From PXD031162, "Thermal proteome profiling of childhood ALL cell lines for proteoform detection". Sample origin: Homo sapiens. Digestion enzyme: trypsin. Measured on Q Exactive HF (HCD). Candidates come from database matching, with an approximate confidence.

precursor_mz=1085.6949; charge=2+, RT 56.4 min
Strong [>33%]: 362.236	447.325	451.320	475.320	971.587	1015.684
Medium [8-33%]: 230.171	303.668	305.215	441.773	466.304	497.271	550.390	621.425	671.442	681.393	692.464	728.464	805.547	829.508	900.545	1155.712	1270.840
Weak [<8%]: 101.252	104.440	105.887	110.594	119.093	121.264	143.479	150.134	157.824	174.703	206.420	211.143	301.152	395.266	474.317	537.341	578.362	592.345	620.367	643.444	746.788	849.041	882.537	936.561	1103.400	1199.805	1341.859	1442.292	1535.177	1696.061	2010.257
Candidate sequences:
1. [TMTpro]-GLPVGTAAIAPIIAAVK[TMTpro], high
Chemical formula: C89[13C]14H178N20[15N]4O25; Monoisotopic mass: 2169.3746 Da; Error: +0.3 ppm; Protein match: Zinc phosphodiesterase ELAC protein 2 (ELAC2, Q9BQ52); Position in protein: 263-279
Peak labels:
ion	m/z
LP internal	211.143
GTAA internal	301.152
intact tag	305.215
b(1)+	362.236
IAPI internal	395.266
a(2)+	447.325
y(1)+	451.320
PIIAA internal	466.304
b(2)+	475.320
PVGTAA internal	497.271
y(2)+	550.390
y(3)+	621.425
a(4)+	643.444
b(4)+	671.442
y(4)+	692.464
b(5)+	728.464
y(5)+	805.547
b(6)+	829.508
b(7)-H2O+	882.537
b(7)+	900.545
b(8)+	971.587
y(7)+	1015.684
b(10)+	1155.712
y(9)+	1199.805
y(10)+	1270.840
y(15)+	1696.061